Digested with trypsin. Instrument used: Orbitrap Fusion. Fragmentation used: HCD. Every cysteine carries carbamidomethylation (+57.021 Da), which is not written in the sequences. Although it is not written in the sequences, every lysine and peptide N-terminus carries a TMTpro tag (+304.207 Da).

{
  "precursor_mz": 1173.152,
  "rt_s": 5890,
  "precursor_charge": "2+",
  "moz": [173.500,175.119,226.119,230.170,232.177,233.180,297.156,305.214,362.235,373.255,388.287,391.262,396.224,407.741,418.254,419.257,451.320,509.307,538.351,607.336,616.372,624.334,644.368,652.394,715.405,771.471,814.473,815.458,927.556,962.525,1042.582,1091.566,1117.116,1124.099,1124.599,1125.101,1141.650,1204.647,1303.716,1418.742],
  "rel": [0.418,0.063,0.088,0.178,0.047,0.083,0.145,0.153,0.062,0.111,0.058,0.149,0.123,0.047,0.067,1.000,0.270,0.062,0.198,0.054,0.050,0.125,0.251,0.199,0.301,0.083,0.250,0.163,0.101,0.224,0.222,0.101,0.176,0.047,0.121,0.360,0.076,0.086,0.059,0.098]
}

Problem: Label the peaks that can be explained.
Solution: 451.320 (y(1) +K); 538.351 (y(2) +S); 652.394 (y(3) +N); 815.458 (y(4) +Y); 962.525 (y(5) +F); 1091.566 (y(6) +E); 1204.647 (y(7) +L); 1303.716 (y(8) +V); 1418.742 (y(9) +D); 419.257 (b(1) +N); 644.368 (b(3) +PQ); 715.405 (b(4) +A); 814.473 (b(5) +V); 927.556 (b(6) +L); 1042.582 (b(7) +D); 1141.650 (b(8) +V); 391.262 (a(1)); 616.372 (a(3)); 226.119 (int PQ); 297.156 (int PQA); 396.224 (int PQAV); 509.307 (int PQAVL); 624.334 (int PQAVLD); 305.214 (tag ion)

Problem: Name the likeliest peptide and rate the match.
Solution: NPQAVLDVLEFYNSK [0.99]

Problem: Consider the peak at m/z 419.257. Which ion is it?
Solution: The peak at m/z 419.257 is b(1): the first residue (N), charge 1+.

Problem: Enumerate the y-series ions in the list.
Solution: y1, y2, y3, y4, y5, y6, y7, y8 and y9.

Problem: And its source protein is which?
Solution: Serine/threonine-protein kinase PAK 1 (Pak1, P35465), residues 120 to 134.